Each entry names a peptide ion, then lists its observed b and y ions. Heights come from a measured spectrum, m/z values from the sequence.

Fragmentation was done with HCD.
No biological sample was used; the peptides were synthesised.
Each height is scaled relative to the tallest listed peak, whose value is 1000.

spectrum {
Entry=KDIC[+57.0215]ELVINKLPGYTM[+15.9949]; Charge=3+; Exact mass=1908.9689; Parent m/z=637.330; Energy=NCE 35
|m/z|I|annotation|
|:---|:---|:---|
|166.053|1000|y1|
|244.129|80|b2|
|267.101|620|y2|
|323.647|30|b5^2|
|357.213|120|b3|
|380.189|30|b6^2|
|429.723|10|b7^2|
|430.164|40|y3|
|486.265|10|b8^2|
|487.186|20|y4|
|517.244|80|b4|
|584.238|750|y5|
|646.286|350|b5|
|663.876|80|b11^2|
|697.323|70|y6|
|740.913|10|b13^2|
|759.371|450|b6|
|825.417|60|y7|
|858.439|410|b7|
|939.460|100|y8|
|971.523|120|b8|
|1052.544|60|y9|
|1085.566|50|b9|
|1213.661|10|b10|
}

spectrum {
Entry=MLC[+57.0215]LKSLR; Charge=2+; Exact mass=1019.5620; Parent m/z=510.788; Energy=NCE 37
|m/z|I|annotation|
|:---|:---|:---|
|175.119|180|y1|
|245.132|130|b2|
|288.203|40|y2|
|308.711|10|y5^2|
|375.235|250|y3|
|388.726|330|y6^2|
|405.162|130|b3|
|445.268|170|y7^2|
|503.330|460|y4|
|616.414|490|y5|
|733.374|10|b6|
|776.445|1000|y6|
|889.529|220|y7|
}

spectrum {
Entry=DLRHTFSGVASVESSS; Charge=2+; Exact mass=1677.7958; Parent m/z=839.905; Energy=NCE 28
|m/z|I|annotation|
|:---|:---|:---|
|106.050|32|y1|
|193.082|190|y2|
|229.118|95|b2|
|280.114|111|y3|
|385.219|111|b3|
|409.157|143|y4|
|457.728|190|b8^2|
|507.262|508|b9^2|
|522.278|79|b4|
|542.780|635|b10^2|
|586.296|857|b11^2|
|595.257|63|y6|
|623.326|159|b5|
|635.831|222|b12^2|
|666.294|48|y7|
|700.352|1000|b13^2|
|743.868|413|b14^2|
|770.394|222|b6|
|782.392|111|y15^2|
|787.384|175|b15^2|
|857.426|111|b7|
|914.448|111|b8|
|1013.516|524|b9|
|1084.553|492|b10|
|1171.585|222|b11|
|1270.654|349|b12|
|1399.696|190|b13|
}

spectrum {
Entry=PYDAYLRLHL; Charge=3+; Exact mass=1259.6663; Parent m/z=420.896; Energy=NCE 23
|m/z|I|annotation|
|:---|:---|:---|
|132.102|230|y1|
|261.123|80|b2|
|269.161|80|y2|
|376.150|50|b3|
|382.245|20|y3|
|407.750|50|y6^2|
|440.222|50|b7^2|
|443.269|180|y7^2|
|447.187|30|b4|
|496.764|80|b8^2|
|500.782|670|y8^2|
|538.346|40|y4|
|565.293|230|b9^2|
|582.314|1000|y9^2|
|651.430|60|y5|
|814.493|40|y6|
|885.531|40|y7|
|992.520|40|b8|
|1000.557|30|y8|
}

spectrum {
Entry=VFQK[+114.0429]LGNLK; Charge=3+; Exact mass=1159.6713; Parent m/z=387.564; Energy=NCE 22
|m/z|I|annotation|
|:---|:---|:---|
|147.113|100|y1|
|247.144|310|b2|
|260.197|60|y2|
|272.676|20|y5^2|
|309.174|80|b4^2|
|365.716|30|b5^2|
|374.240|50|y3|
|375.203|110|b3|
|393.745|240|y6^2|
|431.261|1000|y4|
|457.775|370|y7^2|
|531.309|800|y8^2|
|544.345|510|y5|
|617.341|80|b4|
|786.483|160|y6|
}

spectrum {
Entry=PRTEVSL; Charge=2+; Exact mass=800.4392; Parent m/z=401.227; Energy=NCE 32
|m/z|I|annotation|
|:---|:---|:---|
|132.102|380|y1|
|219.134|320|y2|
|242.629|110|b4^2|
|254.161|90|b2|
|292.164|30|b5^2|
|335.680|50|b6^2|
|355.209|40|b3|
|484.251|1000|b4|
|583.320|370|b5|
|670.352|200|b6|
}

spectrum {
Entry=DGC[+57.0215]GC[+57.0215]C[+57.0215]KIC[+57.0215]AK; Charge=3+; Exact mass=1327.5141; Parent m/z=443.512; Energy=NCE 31
|m/z|I|annotation|
|:---|:---|:---|
|147.113|120|y1|
|173.056|130|b2|
|218.150|100|y2|
|310.183|20|y5^2|
|333.086|40|b3|
|378.181|240|y3|
|390.199|140|y6^2|
|470.214|150|y7^2|
|491.265|170|y4|
|498.725|1000|y8^2|
|578.740|320|y9^2|
|607.251|150|y10^2|
|619.360|80|y5|
|779.390|180|y6|
|939.421|20|y7|
|996.442|30|y8|
}